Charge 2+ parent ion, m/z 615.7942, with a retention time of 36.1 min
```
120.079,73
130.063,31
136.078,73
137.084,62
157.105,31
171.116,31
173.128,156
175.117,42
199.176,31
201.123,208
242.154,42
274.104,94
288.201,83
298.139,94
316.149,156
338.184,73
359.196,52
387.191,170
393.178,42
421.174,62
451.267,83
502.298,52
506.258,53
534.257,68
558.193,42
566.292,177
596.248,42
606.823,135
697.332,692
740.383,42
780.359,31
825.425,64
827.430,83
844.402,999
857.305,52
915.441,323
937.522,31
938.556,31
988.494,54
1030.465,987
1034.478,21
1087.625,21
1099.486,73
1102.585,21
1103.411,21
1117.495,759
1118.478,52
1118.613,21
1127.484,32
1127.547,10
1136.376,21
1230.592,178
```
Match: LSDAFMDLYR
Confidence: 99%
Formula: C55H83N13O17S
Calculated monoisotopic mass: 1229.5751 Da
Mass error: -1.0 ppm
Matched intensity: 79%
Bonds covered: 9 of 9
Residues whose order the peaks leave open: none
Assigned peaks: immonium F 120.079, immonium Y 136.078, a2 173.128, y1 175.117, b2 201.123, internal SDA 274.104, b3-H2O 298.139, b3 316.149, y2 338.184, b4 387.191, internal SDAF 421.174, y3 451.267, a5 506.258, b5 534.257, y4 566.292, y5 697.332, y6 844.402, y7 915.441, y8 1030.465, y9-H2O 1099.486, y9 1117.495

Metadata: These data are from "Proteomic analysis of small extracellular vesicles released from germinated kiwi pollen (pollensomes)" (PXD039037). Derived from Actinidia chinensis. Sample conditions: material: extracellular vesicles from pollen; treatment: germinated pollen; medium: germination medium (10% sucrose, boric acid, calcium nitrate). Protease used: trypsin. Analysis was carried out on TripleTOF 6600.